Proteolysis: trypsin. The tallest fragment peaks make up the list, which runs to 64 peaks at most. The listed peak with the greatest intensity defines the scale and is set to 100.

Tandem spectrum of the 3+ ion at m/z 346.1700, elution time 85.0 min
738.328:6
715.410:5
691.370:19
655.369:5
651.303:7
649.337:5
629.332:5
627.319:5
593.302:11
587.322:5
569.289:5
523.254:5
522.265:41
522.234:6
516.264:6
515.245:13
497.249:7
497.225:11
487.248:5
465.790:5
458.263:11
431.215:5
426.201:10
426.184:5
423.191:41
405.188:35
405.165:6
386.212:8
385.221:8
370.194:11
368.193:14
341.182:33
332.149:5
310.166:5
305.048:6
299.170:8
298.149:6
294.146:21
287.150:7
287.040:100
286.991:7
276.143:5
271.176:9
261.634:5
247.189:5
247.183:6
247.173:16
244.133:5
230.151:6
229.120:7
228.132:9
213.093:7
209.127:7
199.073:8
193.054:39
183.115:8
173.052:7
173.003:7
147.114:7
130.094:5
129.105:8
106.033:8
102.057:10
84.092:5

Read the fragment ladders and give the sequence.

A neutral mass of 1035.488 Da follows from the precursor at m/z 346.1700 with charge 3+.

Here is the y series, read from the C-terminus and starting from water plus a proton (19.018):
y1 147.114: +128.096 = K
y2 294.146: +147.032 = M(+15.99)
y3 423.191: +129.045 = E
y4 522.265: +99.074 = V
y5 651.303: +129.038 = E
y6 738.328: +87.025 = S
From the final y ion to the full peptide (MH+): 298.17 = an open gap

For the b series, read from the N-terminus and start from a proton (1.007):
b? 228.132: +227.125 = a gap consistent with A + R, or L/I + N, or Q + V
b? 299.170: +71.038 = A
b? 515.245: +216.075 = a gap consistent with D + T, or E + S

Putting the steps together: [gap 227.125]ASEVEM[+15.9949]K. This is not a full sequence.

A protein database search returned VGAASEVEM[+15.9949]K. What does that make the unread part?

The gap of 227.125 is VGA, calculated 227.127.
Peptide mass: 1035.491 Da (calculated).

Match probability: 0.99
Fragment ions: 129.105 -> a2 | 147.114 -> y1 | 228.132 -> b3 | 230.151 -> y2-CH4SO | 261.634 -> y4^2+ | 271.176 -> a4 | 294.146 -> y2 | 299.170 -> b4 | 368.193 -> b5-H2O | 405.188 -> y7^2+ | 423.191 -> y3 | 458.263 -> y4-CH4SO | 487.248 -> a6 | 515.245 -> b6 | 522.265 -> y4 | 651.303 -> y5 | 738.328 -> y6